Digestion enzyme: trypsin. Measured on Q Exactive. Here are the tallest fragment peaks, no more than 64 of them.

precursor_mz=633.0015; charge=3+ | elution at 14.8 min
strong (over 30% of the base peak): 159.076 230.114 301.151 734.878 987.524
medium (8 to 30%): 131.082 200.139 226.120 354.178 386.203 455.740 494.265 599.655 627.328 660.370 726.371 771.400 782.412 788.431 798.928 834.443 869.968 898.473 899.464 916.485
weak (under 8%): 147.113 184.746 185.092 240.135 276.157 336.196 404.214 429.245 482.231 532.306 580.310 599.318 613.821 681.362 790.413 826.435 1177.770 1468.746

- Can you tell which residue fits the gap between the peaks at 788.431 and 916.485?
  Here the gap is 128.054, a match for glutamine (Q) with its residue mass of 128.059.

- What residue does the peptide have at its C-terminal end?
  Lysine, K.

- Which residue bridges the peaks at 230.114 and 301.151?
  They sit 71.037 apart, and that matches alanine (A) (residue mass 71.037).

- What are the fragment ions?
  a(2) at 131.082; y(1) at 147.113; b(2) at 159.076; int(AK) at 200.139; int(PQ) at 226.120; b(3) at 230.114; y(2) at 276.157; b(4) at 301.151; int(PQQ) at 354.178; y(3)-18 at 386.203; y(3) at 404.214; b(5) at 429.245; b(9)^2+ at 455.740; y(8)^2+ at 494.265; y(4) at 532.306; y(15)^3+ at 580.310; y(16)^3+ at 599.318; p-17^3+ at 627.328; y(5) at 660.370; y(12)-17^2+ at 726.371; y(12)^2+ at 734.878; y(6)-17 at 771.400; b(8) at 782.412; y(6) at 788.431; y(13)-17^2+ at 790.413; y(13)^2+ at 798.928; y(14)^2+ at 834.443; y(15)^2+ at 869.968; y(16)^2+ at 898.473; y(7)-17 at 899.464; y(7) at 916.485; y(8) at 987.524; y(12) at 1468.746

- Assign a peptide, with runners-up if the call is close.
  TGAAKPQQQAQQQKQEK
Certainty: very strong
Close rivals: none